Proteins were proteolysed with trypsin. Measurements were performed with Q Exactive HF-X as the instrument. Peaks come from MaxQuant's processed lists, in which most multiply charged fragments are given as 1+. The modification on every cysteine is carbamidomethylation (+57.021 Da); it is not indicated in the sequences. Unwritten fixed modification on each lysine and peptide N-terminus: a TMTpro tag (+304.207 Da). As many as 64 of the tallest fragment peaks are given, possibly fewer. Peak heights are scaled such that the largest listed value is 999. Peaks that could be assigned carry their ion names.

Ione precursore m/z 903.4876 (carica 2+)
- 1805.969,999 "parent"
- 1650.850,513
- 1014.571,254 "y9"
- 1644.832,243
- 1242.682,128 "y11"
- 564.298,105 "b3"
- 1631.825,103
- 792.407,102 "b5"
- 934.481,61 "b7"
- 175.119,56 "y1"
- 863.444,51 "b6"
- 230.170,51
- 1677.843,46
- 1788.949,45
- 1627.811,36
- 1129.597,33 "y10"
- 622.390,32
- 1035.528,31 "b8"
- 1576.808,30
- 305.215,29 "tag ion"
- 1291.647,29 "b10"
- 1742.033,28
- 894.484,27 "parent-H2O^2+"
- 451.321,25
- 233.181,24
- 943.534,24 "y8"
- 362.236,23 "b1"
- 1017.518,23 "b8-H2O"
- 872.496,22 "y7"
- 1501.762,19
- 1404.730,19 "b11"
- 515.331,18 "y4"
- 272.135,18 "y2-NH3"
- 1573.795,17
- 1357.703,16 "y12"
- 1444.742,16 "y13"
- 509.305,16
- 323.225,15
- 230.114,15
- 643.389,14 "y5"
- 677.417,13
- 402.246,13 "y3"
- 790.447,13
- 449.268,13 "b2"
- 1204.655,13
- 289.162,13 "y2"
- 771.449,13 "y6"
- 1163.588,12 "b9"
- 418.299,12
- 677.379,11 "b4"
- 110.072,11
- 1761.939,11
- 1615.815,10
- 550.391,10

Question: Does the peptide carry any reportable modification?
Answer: No modifications to list.

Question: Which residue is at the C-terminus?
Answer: Arginine (R)

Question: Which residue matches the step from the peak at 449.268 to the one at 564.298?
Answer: The residue matching the gap of 115.030 is aspartate (D), residue mass 115.027.

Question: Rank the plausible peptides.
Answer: GSDLDAATQQLLNR [almost certain]

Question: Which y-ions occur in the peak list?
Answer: y1, y2, y3, y4, y5, y6, y7, y8, y9, y10, y11, y12 and y13.

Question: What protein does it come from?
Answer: ATP synthase subunit alpha (ATP5F1A, A0A9F2WLS9), residues 450 to 463.

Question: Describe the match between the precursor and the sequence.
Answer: Compared with the calculated m/z (903.4875), the error amounts to +0.1 ppm.